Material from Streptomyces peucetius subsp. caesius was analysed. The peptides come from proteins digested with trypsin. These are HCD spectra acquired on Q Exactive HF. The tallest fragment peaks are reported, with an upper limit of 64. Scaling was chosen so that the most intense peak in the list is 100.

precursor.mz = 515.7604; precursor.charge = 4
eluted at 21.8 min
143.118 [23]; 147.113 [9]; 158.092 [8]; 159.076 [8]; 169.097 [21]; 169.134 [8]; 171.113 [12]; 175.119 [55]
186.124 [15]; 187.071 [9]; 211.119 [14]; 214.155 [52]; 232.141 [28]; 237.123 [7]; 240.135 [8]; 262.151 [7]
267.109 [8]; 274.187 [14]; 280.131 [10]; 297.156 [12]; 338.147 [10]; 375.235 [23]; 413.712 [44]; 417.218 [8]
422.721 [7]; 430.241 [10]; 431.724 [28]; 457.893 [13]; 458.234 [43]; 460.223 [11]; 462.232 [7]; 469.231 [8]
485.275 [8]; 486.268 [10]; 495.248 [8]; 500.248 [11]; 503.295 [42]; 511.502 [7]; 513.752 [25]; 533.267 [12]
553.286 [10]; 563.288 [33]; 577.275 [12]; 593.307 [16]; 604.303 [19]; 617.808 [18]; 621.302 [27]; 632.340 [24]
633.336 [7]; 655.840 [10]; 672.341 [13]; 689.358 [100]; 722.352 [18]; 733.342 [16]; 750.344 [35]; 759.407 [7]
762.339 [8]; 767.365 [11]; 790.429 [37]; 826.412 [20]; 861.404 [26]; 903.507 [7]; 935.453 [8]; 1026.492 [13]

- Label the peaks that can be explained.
  y1 +R = 175.119 | y2 +V = 274.187 | y3 +T = 375.235 | y4 +Q = 503.295 | y5 +E = 632.340 | y6 +G = 689.358 | y7 +H = 826.412 | y7++ = 413.712 | y9 +AE = 1026.492 | y9++ = 513.752 | y10++ +V = 563.288 | y11++ +K[Carbamidomethyl] = 655.840 | b4 = 458.234 | b5 +Y = 621.302 | b6 +E = 750.344 | b7 +K[Carbamidomethyl] = 935.453 | b9++ +VA = 553.286 | b10++ +E = 617.808 | b11+++ +H = 457.893 | y1-NH3 = 158.092 | y4-H2O = 485.275 | y4-NH3 = 486.268 | y6-NH3 = 672.341 | y8-H2O++ = 469.231 | b2-NH3 = 211.119 | a4 = 430.241 | a5 = 593.307 | a6 = 722.352 | p-NH3++++ = 511.502 | int VA-CO = 143.118 | int GE-CO = 159.076 | int VA = 171.113 | int GE = 187.071 | int EH = 267.109 | int AEH = 338.147

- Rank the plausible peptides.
  ARETYEK[Carbamidomethyl]VAEHGEQTVR 90%